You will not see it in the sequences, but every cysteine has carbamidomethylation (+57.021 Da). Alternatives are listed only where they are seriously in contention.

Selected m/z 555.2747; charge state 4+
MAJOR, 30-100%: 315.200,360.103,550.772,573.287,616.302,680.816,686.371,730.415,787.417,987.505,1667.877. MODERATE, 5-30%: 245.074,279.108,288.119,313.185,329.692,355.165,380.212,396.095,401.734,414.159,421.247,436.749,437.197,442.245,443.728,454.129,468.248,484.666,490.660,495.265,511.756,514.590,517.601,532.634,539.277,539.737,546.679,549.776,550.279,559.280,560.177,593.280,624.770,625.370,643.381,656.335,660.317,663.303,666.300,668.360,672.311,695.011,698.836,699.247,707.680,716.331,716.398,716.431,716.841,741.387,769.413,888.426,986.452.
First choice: VSKEELTAEDEDAASEAKPAK [90%]
PTMs: none
Formula: C92H152N24O39
Intensity explained: 49%
Observed mass: 2217.070 Da
Order not fixed by the main ion series: V1-K3, D10-D12, E16-K21
Peak identities: b3 = 315.200, y7 = 730.415, b9 = 987.505, b6 = 686.371, DED internal = 360.103, parent-18^4 = 550.772, b7 = 787.417, y12^2 = 616.302, y13^2 = 680.816, b5 = 573.287, y6 = 643.381, b7-18 = 769.413, y9^2 = 436.749, y14^2 = 716.331, y11-18^2 13C = 550.279, b6-18 = 668.360, y11-18^2 = 549.776, ASE internal = 288.119, y13-17^2 = 672.311, y6-18^2 = 313.185, y6-18 = 625.370

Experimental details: Sample: Brucella abortus. Conditions of this sample: material: cell lysate; extract: Strep-tag affinity pull-down of MpcA (MagStrep XT beads). Enzyme used for proteolysis: trypsin. Spectrometer: timsTOF Pro.